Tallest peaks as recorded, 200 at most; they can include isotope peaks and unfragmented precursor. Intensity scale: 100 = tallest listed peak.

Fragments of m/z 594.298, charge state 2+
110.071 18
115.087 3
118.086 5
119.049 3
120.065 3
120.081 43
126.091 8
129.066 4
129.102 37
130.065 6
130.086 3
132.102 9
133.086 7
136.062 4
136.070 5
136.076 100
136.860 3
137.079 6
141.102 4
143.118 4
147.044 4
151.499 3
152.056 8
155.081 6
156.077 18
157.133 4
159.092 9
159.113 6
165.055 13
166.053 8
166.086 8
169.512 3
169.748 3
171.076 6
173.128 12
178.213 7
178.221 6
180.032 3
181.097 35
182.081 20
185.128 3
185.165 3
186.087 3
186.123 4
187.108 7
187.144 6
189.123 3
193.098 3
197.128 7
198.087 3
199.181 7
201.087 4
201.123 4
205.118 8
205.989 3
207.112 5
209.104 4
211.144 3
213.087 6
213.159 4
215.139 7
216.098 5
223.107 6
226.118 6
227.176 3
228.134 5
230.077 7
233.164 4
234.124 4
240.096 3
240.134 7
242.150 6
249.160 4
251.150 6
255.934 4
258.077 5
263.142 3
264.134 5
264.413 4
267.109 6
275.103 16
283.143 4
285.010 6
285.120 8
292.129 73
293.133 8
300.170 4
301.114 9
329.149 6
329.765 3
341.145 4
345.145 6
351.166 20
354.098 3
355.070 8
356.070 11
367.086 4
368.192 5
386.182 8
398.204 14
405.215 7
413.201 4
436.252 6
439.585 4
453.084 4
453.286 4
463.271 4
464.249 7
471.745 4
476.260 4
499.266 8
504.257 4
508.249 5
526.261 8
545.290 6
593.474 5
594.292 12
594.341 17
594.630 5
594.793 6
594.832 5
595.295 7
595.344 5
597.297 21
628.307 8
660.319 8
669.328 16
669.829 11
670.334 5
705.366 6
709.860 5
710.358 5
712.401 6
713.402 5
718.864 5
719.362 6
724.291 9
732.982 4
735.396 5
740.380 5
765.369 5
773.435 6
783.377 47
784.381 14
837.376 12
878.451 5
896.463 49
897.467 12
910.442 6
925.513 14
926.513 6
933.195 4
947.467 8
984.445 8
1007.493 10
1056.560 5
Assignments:
y1 +H 156.077
y2 +E 285.120
y3 +L 398.204
y4 +Q 526.261
y5 +A 597.297
y6 +W 783.377
y7 +I 896.463
b2 +YQ 292.129
b3 +I 405.215
y2-H2O 267.109
y4-H2O 508.249
y6-H2O 765.369
y7-H2O 878.451
y8-NH3 1007.493
b2-NH3 275.103
a2 264.134
precursor++ 594.292
int(WAQ) 386.182
int(QIWA) 499.266
H immonium 110.071
Y immonium 136.076
W immonium 159.092
Y immonium M+1 137.079
b2 M+1 293.133
precursor++ M+1 594.793
precursor++ M+2 595.295
y6 M+1 784.381
y7 M+1 897.467
Peptide candidates: {"YQIWAQLEH": "99%"}
Mods: none
Monoisotopic mass: 1186.5771 Da
Share of listed intensity explained: 37%
Bonds covered: 7 of 8
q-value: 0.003
Neutral mass: 1186.581 Da
Residues whose order the peaks leave open: Y1-Q2

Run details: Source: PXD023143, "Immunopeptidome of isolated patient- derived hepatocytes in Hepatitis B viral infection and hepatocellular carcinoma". Species: Homo sapiens. Sample details: extract: HLA-I bound peptides (immunoprecipitation). A protease was not used on the sample before the peptides were measured. Fragmentation by HCD; spectra measured on Orbitrap Fusion Lumos.